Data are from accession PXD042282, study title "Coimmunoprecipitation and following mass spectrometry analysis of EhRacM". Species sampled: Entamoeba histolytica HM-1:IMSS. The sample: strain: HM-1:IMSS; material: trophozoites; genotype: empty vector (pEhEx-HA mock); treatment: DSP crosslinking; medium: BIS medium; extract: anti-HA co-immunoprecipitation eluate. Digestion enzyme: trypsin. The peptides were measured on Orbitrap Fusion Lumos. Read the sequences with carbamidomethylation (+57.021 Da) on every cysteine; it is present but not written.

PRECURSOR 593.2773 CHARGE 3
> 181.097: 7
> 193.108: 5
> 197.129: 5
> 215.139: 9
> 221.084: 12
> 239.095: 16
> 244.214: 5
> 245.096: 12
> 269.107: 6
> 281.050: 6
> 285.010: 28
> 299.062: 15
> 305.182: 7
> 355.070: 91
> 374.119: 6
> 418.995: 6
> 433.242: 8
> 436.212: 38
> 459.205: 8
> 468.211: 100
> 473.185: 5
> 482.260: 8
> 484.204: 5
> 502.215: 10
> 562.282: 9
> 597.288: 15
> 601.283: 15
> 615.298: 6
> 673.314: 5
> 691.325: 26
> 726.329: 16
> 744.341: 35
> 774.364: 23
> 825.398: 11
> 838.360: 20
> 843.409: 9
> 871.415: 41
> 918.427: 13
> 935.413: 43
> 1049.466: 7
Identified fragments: y3 at 305.18; y4 at 433.24; y5 at 562.28; y6 at 691.33; y7 at 838.36; y8 at 935.41; y8^2+ at 468.21; b5 at 615.30; b6 at 744.34; b7 at 843.41; y6-18 at 673.31; y7-64 at 774.36; y8-64 at 871.42; y8-64^2+ at 436.21; y8-18^2+ at 459.21; b4-18 at 482.26; b5-18 at 597.29; b6-18 at 726.33; b7-18 at 825.40; a2 at 215.14; VP internal at 197.13; PM(ox) internal at 245.10; EDE internal at 374.12; EDEV internal at 473.19; KEDE internal at 502.22
Possible identities: {"ELKEDEVPM(ox)EEQGTK": "99%"}
Formula: C73H120N18O31S
Calculated mass: 1776.8088 Da
Explained intensity: 67%
Bonds covered: 8 of 14
Species: Entamoeba histolytica
Observed mass: 1776.810 Da
Residues whose order the peaks leave open: E1-D5, G13-K15